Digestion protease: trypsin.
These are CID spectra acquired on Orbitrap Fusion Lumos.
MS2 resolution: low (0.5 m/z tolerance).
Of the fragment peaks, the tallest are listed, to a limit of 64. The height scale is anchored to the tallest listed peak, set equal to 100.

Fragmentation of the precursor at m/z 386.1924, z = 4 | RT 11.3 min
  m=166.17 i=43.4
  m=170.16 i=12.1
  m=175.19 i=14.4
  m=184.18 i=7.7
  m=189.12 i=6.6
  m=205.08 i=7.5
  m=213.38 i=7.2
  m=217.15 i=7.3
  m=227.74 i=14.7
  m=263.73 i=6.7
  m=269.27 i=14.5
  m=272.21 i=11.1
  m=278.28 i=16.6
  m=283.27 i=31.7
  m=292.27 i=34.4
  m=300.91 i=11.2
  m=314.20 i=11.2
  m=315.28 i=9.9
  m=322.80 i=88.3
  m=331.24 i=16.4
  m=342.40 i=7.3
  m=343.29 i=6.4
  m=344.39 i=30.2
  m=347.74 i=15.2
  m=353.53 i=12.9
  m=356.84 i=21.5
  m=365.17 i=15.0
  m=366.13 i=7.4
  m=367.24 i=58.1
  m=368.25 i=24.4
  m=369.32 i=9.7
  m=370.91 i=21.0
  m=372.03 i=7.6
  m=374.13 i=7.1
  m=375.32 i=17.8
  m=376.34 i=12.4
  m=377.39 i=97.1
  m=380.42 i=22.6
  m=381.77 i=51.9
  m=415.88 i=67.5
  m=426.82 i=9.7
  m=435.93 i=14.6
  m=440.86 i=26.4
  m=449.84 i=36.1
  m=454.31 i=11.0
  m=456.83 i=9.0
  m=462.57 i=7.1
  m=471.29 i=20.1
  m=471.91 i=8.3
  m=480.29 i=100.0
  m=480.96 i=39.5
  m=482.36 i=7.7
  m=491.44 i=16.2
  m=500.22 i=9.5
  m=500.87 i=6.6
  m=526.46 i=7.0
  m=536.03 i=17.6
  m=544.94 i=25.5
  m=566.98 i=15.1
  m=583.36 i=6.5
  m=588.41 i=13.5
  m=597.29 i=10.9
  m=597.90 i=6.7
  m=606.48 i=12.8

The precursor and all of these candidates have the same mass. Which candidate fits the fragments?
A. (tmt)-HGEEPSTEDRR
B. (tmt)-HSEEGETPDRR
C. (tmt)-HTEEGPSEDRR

(tmt)-HSEEGETPDRR, candidate B.

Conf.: 99%
Explained peaks:
y1 175.19
y2 331.24
y2(2+) 166.17
y5(2+) 322.80
y7(2+) 415.88
y8(2+) 480.29
y9(2+) 544.94
y10(2+) 588.41
b1 367.24
b1(2+) 184.18
b2 454.31
b2(2+) 227.74
b3 583.36
b3(2+) 292.27
b4(2+) 356.84
b6(2+) 449.84
b7(2+) 500.22
b9(2+) 606.48
precursor-H2O(4+) 381.77